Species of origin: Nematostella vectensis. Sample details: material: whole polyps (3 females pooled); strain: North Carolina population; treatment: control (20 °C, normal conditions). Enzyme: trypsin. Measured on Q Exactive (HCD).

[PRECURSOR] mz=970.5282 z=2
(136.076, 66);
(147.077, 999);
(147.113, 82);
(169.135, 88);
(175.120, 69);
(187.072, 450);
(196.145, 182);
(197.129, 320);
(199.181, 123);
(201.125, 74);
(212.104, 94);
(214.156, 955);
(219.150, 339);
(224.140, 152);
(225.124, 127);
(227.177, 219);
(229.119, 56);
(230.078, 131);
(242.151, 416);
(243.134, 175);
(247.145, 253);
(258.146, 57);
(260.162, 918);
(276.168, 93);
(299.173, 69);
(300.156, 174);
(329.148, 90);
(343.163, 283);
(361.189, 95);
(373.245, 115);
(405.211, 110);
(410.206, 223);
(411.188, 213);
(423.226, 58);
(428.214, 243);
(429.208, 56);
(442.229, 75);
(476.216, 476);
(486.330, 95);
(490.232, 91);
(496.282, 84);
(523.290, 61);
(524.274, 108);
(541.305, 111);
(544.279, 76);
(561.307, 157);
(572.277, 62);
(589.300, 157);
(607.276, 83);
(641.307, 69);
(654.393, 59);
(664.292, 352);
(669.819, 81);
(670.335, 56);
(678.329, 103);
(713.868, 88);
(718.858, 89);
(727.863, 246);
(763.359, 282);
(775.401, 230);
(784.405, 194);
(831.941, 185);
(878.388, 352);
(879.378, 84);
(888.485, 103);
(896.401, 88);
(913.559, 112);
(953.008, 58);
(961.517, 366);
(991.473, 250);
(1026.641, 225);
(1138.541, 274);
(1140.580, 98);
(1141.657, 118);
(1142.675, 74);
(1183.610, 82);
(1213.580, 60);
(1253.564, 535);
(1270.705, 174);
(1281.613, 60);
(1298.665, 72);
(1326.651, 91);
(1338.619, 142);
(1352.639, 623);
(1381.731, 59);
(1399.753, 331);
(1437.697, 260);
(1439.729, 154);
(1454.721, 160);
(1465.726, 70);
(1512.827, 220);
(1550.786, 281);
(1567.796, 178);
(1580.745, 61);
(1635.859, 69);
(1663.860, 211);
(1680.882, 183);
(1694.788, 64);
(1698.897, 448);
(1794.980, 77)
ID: QIGEIEEDLRDGVLLLQ (prob. 99%)
Modified residues: none | Precursor mass error: +8.1 ppm | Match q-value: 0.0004 | Protein match: Alpha actinin (NEMVEDRAFT_v1g206855, A7S4X0) | Protein positions: 47-63 | Organism: Nematostella vectensis | Specificity: one end was not made by the enzyme
Matched peaks: 147.08 y1; 187.07 int. GE; 199.18 int. LL-CO; 201.13 int. DL-CO; 214.16 a2; 224.14 b2-H2O; 225.12 b2-NH3; 227.18 int. LL; 229.12 int. DL; 242.15 b2; 243.13 y2-NH3; 260.16 y2; 299.17 b3; 300.16 int. IGE; 373.25 y3; 410.21 b4-H2O; 411.19 b4-NH3; 428.21 b4; 486.33 y4; 523.29 b5-H2O; 524.27 b5-NH3; 541.31 b5; 641.31 b11-NH3++; 669.82 b12-NH3++; 670.34 b6; 678.33 b12++; 718.86 b13-H2O++; 727.86 b13++; 775.40 b14-H2O++; 784.41 b14++; 831.94 b15-H2O++; 888.49 b16-H2O++; 896.40 b8-H2O; 913.56 y8; 961.52 prec-H2O++; 1026.64 y9; 1141.66 y10; 1183.61 b10; 1270.71 y11; 1281.61 b11-NH3; 1338.62 b12-NH3; 1381.73 y12-H2O; 1399.75 y12; 1437.70 b13-NH3; 1454.72 b13; 1512.83 y13; 1550.79 b14-NH3; 1567.80 b14; 1663.86 b15-NH3; 1680.88 b15; 1698.90 y15; 1794.98 y16-NH3